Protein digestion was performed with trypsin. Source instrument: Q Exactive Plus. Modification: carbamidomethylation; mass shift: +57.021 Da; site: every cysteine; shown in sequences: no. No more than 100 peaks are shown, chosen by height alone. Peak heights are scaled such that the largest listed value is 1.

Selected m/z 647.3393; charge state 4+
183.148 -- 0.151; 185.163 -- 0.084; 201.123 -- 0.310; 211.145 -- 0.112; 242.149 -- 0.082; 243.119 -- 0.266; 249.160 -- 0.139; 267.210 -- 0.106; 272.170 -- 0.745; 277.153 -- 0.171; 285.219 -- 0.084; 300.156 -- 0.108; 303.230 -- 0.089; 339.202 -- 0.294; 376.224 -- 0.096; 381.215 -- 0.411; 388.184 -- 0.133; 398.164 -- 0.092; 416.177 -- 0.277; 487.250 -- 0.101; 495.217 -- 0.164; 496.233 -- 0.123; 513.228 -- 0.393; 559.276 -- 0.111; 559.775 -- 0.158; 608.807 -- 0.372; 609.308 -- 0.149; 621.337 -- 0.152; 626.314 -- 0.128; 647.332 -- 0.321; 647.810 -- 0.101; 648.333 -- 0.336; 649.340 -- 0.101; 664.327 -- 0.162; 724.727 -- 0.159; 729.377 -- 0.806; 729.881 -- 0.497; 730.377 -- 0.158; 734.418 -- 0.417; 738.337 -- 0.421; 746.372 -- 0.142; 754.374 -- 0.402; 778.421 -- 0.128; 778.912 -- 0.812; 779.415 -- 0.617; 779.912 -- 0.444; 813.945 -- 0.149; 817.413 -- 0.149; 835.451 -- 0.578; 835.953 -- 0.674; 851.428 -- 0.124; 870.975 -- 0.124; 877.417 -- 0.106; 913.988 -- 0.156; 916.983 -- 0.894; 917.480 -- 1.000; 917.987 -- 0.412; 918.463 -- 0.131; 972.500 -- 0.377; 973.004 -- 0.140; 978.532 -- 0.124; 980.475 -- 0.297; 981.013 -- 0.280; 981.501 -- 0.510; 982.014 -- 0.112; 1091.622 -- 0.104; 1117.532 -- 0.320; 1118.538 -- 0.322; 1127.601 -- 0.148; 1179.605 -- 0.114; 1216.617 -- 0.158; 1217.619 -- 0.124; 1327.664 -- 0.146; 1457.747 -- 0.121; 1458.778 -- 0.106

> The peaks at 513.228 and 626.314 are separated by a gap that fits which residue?
A residue mass of 113.084, that of leucine or isoleucine (L/I), matches the observed gap of 113.086.

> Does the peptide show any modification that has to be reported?
No, nothing to report.

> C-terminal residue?
K, lysine.

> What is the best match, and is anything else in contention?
{"VGGDSPIQYLVLQVHYAHIDSFK": "secure"}

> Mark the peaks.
[(381.215, "y3"), (496.233, "y4"), (746.372, "y6"), (817.413, "y7"), (980.475, "y8"), (1117.532, "y9"), (559.276, "y9 2+"), (1216.617, "y10"), (608.807, "y10 2+"), (1457.747, "y12"), (729.377, "y12 2+"), (778.912, "y13 2+"), (835.451, "y14 2+"), (916.983, "y15 2+"), (981.013, "y16 2+"), (416.177, "b5"), (513.228, "b6"), (626.314, "b7"), (754.374, "b8"), (277.153, "y2-NH3"), (1327.664, "y11-NH3"), (664.327, "y11-NH3 2+"), (972.500, "y16-NH3 2+"), (398.164, "b5-H2O"), (495.217, "b6-H2O"), (388.184, "a5"), (647.332, "precursor 4+"), (183.148, "int(PI-CO)"), (211.145, "int(PI)"), (242.149, "int(IQ)"), (339.202, "int(PIQ)"), (376.224, "int(YLV)"), (609.308, "y10 2+ 13C"), (729.881, "y12 2+ 13C"), (730.377, "y12 2+ 13C2"), (779.415, "y13 2+ 13C"), (779.912, "y13 2+ 13C2"), (835.953, "y14 2+ 13C"), (917.480, "y15 2+ 13C"), (917.987, "y15 2+ 13C2"), (973.004, "y16-NH3 2+ 13C"), (1118.538, "y9 13C"), (1217.619, "y10 13C")]

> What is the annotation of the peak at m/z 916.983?
The ion observed at m/z 916.983 is y15 2+. It represents the last 15 residues (YLVLQVHYAHIDSFK), charge 2+.

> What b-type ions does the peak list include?
b5, b6, b7 and b8.

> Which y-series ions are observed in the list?
y3, y4, y6, y7, y8, y9, y10, y12, y13, y14, y15 and y16.

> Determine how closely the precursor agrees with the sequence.
The calculated m/z is 647.3392, so the error is +0.1 ppm.